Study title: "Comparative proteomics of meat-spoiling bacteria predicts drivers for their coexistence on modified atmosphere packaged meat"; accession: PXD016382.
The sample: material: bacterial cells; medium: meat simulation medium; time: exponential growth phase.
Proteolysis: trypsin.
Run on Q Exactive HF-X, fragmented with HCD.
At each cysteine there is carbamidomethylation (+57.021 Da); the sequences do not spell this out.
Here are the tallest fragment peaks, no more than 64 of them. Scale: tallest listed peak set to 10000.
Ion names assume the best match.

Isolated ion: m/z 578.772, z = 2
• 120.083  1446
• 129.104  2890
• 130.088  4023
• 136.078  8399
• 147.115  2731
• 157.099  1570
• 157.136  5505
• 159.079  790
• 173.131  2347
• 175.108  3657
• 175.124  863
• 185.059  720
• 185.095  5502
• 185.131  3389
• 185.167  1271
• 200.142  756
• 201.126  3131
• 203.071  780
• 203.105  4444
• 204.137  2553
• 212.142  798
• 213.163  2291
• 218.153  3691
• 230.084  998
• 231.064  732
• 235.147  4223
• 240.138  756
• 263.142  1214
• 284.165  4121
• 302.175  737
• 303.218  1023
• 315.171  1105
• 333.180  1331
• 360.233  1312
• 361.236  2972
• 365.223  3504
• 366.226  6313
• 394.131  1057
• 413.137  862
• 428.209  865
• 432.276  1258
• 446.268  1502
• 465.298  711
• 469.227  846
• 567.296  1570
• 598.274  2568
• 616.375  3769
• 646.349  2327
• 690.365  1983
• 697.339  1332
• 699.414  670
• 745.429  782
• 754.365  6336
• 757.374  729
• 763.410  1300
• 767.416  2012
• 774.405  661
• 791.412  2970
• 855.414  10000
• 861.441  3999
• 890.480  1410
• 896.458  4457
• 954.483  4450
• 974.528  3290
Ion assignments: 147.115 y1, 204.137 y2, 333.180 y3, 446.268 y4, 616.375 y6, 763.410 y7, 231.064 b2, 394.131 b3, 129.104 y1-18, 130.088 y1-17, 315.171 y3-18, 699.414 y7-64, 203.071 a2, 136.078 imm Y
Peptide call: DDYM[Oxidation]GIIEGK - very high
PTMs: oxidation on M4
Elemental formula: C49H77N11O19S
Calculated mass: 1155.5118 Da
Explained intensity: 21%
Backbone bonds with an ion: 7 of 9
Neutral mass: 1155.529 Da
Order not fixed by the main ion series: G5-I6